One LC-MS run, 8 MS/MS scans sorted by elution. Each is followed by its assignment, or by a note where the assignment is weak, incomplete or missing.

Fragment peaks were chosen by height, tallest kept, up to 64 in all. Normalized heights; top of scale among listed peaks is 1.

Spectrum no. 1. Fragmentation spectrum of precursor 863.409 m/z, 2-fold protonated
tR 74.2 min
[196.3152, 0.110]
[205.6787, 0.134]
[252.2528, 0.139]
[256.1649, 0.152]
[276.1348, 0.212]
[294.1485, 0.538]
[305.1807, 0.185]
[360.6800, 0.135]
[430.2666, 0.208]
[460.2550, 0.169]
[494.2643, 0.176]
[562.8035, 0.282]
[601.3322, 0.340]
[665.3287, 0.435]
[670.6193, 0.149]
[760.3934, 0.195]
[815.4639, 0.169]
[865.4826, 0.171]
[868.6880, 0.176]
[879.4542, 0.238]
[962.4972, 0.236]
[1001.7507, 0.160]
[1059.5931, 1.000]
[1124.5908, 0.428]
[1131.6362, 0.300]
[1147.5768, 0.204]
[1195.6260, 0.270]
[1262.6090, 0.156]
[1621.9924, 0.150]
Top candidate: AALGSDGQM[+15.9949]TLGNTVM[+15.9949]K
How sure: 90%
Could also be: none close
Ion assignments:
* 256.1649 = b3
* 294.1485 = y2
* 430.2666 = y4-CH4SO
* 494.2643 = y4
* 601.3322 = y6-CH4SO
* 665.3287 = y6
* 815.4639 = y8-CH4SO
* 879.4542 = y8
* 962.4972 = y9-CH4SO
* 1147.5768 = y11-CH4SO
* 1262.6090 = y12-CH4SO

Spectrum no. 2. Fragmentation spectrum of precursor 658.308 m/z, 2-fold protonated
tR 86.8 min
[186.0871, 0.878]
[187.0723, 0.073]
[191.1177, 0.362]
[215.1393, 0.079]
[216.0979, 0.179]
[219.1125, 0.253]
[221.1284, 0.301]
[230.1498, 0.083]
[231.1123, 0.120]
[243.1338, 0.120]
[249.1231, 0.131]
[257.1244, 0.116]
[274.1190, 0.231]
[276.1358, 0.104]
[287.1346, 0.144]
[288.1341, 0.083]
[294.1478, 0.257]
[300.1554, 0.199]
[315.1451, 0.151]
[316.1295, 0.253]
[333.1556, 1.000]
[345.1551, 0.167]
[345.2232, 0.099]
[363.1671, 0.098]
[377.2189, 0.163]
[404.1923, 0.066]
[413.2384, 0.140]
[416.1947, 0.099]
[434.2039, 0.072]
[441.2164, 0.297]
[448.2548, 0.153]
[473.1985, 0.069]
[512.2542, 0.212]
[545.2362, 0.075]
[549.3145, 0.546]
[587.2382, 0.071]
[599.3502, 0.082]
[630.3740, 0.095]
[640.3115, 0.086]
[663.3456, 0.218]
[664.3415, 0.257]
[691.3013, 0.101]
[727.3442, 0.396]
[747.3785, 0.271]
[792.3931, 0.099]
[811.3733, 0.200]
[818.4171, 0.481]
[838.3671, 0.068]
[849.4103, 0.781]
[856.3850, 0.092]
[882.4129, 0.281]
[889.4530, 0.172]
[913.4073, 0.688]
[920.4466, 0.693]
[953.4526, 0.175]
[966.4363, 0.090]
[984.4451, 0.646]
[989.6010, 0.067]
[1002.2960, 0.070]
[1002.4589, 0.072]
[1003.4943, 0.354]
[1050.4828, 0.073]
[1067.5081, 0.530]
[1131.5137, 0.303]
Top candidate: FTNAAM[+15.9949]DGFAVR
How sure: 99%
Could also be: none close
Ion assignments:
* 221.1284 = a2
* 231.1123 = b2-H2O
* 249.1231 = b2
* 257.1244 = NAA internal
* 276.1358 = GFA internal
* 287.1346 = TNA internal
* 345.1551 = b3-H2O
* 345.2232 = y3
* 363.1671 = b3
* 416.1947 = b4-H2O
* 434.2039 = b4
* 549.3145 = y5
* 664.3415 = y6
* 747.3785 = y7-CH4SO
* 811.3733 = y7
* 818.4171 = y8-CH4SO
* 882.4129 = y8
* 889.4530 = y9-CH4SO
* 953.4526 = y9
* 1003.4943 = y10-CH4SO
Probable co-eluting peptide: NAFAGESQAFM[+15.9949]K, 2+, precursor 658.80. Ions: b2 186.0871, y2 294.1478, b3 333.1556, b4 404.1923, y3 441.2164, y4 512.2542, y5 640.3115, y6 727.3442, y7 856.3850, y8 913.4073, y9 984.4451, y10 1131.5137

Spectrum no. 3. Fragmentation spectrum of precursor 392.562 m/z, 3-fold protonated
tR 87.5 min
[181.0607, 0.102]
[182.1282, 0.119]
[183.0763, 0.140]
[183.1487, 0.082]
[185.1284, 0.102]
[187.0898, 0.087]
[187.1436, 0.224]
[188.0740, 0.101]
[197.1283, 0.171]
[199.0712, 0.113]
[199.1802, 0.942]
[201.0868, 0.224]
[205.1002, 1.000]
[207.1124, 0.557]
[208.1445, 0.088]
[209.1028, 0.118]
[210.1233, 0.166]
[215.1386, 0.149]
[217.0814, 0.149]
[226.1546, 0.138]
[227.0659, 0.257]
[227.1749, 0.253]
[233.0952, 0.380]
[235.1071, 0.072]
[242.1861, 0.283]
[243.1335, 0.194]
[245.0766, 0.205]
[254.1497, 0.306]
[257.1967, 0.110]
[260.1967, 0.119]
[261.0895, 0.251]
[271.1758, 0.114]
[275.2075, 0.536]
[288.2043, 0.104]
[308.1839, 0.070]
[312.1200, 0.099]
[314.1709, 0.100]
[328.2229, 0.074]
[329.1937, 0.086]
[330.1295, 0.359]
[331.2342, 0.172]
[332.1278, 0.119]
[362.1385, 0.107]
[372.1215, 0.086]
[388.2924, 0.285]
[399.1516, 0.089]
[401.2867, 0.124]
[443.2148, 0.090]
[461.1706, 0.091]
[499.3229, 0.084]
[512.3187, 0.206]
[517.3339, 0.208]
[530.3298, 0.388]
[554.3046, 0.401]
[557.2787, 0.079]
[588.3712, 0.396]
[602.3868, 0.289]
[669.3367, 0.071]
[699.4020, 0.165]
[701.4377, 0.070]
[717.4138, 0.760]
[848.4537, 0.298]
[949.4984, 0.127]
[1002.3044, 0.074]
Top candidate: LLTMEAELKK
How sure: 99%
Could also be: none close
Ion assignments:
* 199.1802 = a2
* 227.1749 = b2
* 257.1967 = y2-H2O
* 275.2075 = y2
* 312.1200 = EAE-H2O internal
* 314.1709 = AEL internal
* 328.2229 = b3
* 330.1295 = EAE internal
* 332.1278 = MEA internal
* 362.1385 = TME internal
* 388.2924 = y3
* 443.2148 = EAEL internal
* 461.1706 = MEAE internal
* 499.3229 = y4-H2O
* 517.3339 = y4
* 588.3712 = y5
* 699.4020 = y6-H2O
* 717.4138 = y6
* 848.4537 = y7
* 949.4984 = y8

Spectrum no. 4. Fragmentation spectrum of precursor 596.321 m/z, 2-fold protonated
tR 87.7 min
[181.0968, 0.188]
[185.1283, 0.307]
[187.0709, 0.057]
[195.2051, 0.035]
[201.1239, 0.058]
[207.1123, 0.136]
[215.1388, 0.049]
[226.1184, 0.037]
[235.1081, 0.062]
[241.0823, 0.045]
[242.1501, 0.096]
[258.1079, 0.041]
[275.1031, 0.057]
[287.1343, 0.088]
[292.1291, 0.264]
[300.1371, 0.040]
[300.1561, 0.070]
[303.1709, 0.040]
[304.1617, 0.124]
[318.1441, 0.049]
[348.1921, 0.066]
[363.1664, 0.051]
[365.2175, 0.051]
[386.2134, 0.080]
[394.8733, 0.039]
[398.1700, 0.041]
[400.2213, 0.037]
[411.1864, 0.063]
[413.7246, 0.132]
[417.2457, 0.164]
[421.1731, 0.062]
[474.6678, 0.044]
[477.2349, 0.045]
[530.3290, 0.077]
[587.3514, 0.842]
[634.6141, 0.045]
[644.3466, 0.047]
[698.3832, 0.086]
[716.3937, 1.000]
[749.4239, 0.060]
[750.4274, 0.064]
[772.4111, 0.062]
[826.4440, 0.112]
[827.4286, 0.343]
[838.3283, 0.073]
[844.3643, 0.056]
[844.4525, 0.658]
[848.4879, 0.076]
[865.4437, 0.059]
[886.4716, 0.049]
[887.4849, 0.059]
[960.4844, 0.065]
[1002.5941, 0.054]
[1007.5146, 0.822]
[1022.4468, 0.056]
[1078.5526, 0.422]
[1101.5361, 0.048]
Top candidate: LAYQEGLIER
How sure: 99%
Could also be: none close
Ion assignments:
* 185.1283 = b2
* 187.0709 = EG internal
* 207.1123 = AY-CO internal
* 235.1081 = AY internal
* 258.1079 = QE internal
* 287.1343 = y2-NH3
* 292.1291 = YQ internal
* 300.1561 = EGL internal
* 304.1617 = y2
* 348.1921 = b3
* 363.1664 = AYQ internal
* 400.2213 = y3-NH3
* 413.7246 = y7-H2O²⁺
* 417.2457 = y3
* 421.1731 = YQE internal
* 530.3290 = y4
* 587.3514 = y5
* 698.3832 = y6-H2O
* 716.3937 = y6
* 826.4440 = y7-H2O
* 827.4286 = y7-NH3
* 844.4525 = y7
* 1007.5146 = y8
* 1078.5526 = y9

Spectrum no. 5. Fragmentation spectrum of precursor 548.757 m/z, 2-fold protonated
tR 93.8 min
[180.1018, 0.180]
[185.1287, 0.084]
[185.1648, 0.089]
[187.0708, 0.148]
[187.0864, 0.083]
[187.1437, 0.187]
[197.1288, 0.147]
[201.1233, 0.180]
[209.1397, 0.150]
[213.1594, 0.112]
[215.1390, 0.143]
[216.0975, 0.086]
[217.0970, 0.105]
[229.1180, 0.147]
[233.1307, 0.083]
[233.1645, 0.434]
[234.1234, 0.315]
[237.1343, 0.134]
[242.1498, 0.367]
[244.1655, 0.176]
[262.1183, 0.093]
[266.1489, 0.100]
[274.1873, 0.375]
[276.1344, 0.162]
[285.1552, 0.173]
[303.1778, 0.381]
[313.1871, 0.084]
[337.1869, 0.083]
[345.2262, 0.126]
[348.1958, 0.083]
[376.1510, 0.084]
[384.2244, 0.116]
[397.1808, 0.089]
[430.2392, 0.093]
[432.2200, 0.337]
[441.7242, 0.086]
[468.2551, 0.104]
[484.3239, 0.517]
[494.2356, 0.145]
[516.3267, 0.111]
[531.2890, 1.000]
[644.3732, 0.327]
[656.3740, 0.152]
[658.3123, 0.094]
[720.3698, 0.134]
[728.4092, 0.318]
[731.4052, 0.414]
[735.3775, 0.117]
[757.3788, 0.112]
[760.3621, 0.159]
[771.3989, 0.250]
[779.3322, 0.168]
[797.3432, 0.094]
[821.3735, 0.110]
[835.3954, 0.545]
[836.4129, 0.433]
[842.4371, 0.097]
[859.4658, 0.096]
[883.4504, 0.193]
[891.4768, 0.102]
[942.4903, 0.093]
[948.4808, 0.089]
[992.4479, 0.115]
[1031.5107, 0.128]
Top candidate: FQVDM[+15.9949]DAVR
How sure: 45%
Could also be: none close
Ion assignments:
* 274.1873 = y2
* 276.1344 = b2
* 345.2262 = y3
* 658.3123 = y6-CH4SO
* 757.3788 = y7-CH4SO
* 821.3735 = y7

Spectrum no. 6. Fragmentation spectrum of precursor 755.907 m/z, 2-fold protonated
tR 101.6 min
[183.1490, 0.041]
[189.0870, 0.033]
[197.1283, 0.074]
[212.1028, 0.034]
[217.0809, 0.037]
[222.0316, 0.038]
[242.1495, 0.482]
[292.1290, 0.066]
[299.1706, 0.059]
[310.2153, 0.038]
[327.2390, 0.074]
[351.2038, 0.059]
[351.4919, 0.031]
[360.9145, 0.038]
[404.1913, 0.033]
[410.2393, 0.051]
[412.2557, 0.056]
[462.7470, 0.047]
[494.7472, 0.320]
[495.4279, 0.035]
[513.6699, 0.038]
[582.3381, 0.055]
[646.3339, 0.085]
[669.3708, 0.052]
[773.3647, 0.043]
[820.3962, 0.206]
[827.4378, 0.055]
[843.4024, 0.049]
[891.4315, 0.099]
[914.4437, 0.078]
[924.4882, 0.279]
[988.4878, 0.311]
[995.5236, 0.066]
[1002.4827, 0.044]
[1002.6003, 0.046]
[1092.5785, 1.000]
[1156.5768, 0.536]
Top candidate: AGLIPAPASSPNM[+15.9949]IR
How sure: 90%
Could also be: none close
Ion assignments:
* 212.1028 = PN internal
* 242.1495 = b3
* 462.7470 = y9-CH4SO²⁺
* 494.7472 = y9²⁺
* 582.3381 = y5-CH4SO
* 646.3339 = y5
* 669.3708 = y6-CH4SO
* 820.3962 = y7
* 827.4378 = y8-CH4SO
* 891.4315 = y8
* 924.4882 = y9-CH4SO
* 988.4878 = y9
* 995.5236 = y10-CH4SO
* 1092.5785 = y11-CH4SO
* 1156.5768 = y11

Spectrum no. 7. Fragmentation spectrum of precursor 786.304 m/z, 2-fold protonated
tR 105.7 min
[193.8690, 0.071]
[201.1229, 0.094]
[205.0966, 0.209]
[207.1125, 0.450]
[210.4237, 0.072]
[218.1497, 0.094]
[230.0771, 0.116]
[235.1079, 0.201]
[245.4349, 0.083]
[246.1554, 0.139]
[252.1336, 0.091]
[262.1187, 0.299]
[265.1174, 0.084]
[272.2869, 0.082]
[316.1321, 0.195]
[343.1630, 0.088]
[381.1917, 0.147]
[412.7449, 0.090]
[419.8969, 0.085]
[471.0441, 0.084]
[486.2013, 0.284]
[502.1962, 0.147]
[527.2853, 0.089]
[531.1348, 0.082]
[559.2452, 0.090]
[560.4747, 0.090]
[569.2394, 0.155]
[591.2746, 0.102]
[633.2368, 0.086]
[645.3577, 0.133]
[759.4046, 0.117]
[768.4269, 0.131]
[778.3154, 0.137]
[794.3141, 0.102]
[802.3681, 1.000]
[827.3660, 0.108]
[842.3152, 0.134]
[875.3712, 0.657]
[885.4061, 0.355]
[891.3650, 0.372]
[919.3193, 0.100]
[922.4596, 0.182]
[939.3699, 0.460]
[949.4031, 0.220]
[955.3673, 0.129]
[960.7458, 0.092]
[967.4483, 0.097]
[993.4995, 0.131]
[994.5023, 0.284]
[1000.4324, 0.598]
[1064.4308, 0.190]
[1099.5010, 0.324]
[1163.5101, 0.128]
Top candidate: ADMPAM[+15.9949]PPGGMGGGM[+15.9949]Y
How sure: 15%
Could also be: ADM[+15.9949]PAMPPGGMGGGM[+15.9949]Y (prob. 15%); ADMPAM[+15.9949]PPGGM[+15.9949]GGGMY (prob. 15%); ADM[+15.9949]PAMPPGGM[+15.9949]GGGMY (prob. 15%)
Too few site-determining ions to place the modification firmly.
Ion assignments (top candidate):
* 265.1174 = y2-CH4SO
* 486.2013 = b5
* 569.2394 = b6-CH4SO
* 633.2368 = b6
* 778.3154 = y9-CH4SO
* 842.3152 = y9
* 875.3712 = y10-CH4SO
* 939.3699 = y10
Probable co-eluting peptide: GFGFVDM[+15.9949]PNESEAR, 2+, precursor 786.35. Ions: b2 205.0966, y2 246.1554, b3 262.1187, y5 591.2746, y7 802.3681, y8 949.4031, y9 1064.4308

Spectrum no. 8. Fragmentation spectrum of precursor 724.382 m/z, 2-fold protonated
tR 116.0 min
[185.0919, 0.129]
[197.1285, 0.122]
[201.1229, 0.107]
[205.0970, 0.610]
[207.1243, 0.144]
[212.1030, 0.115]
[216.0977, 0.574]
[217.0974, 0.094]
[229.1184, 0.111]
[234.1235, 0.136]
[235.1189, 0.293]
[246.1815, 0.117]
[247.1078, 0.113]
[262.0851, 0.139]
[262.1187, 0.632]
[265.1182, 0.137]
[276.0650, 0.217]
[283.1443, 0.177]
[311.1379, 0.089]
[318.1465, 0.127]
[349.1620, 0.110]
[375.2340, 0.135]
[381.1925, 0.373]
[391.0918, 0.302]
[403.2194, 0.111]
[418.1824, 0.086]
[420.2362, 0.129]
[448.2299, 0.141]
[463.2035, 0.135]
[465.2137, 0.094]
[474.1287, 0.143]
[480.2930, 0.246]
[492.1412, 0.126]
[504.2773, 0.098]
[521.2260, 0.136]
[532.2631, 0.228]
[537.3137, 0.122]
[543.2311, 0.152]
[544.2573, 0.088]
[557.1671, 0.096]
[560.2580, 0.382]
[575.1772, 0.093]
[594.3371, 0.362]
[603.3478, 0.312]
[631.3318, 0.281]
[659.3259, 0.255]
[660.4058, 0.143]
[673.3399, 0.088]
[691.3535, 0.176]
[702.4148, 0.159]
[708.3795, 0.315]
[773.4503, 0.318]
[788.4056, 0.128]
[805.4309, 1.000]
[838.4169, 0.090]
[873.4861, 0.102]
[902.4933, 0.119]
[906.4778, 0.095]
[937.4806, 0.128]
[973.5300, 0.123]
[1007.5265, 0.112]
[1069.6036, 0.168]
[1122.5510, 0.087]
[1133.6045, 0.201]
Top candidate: TNVPVVFVSGGPM[+15.9949]K
How sure: 90%
Could also be: none close
Ion assignments:
* 216.0977 = b2
* 448.2299 = y4
* 673.3399 = y7-H2O
* 691.3535 = y7
* 838.4169 = y8
* 873.4861 = y9-CH4SO
* 937.4806 = y9
* 1069.6036 = y11-CH4SO
* 1133.6045 = y11
Probable co-eluting peptide: LDPPGNSM[+15.9949]QGANAEAVVESLR, 3+, precursor 724.35. Ions: b2 229.1184, y3 375.2340, y4 504.2773, y5 603.3478, y6 702.4148, y7 773.4503, y8 902.4933, y9 973.5300

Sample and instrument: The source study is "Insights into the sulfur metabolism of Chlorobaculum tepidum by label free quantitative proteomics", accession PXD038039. Sample from Chlorobaculum tepidum TLS. Digested with trypsin. Ion dissociation was performed by HCD.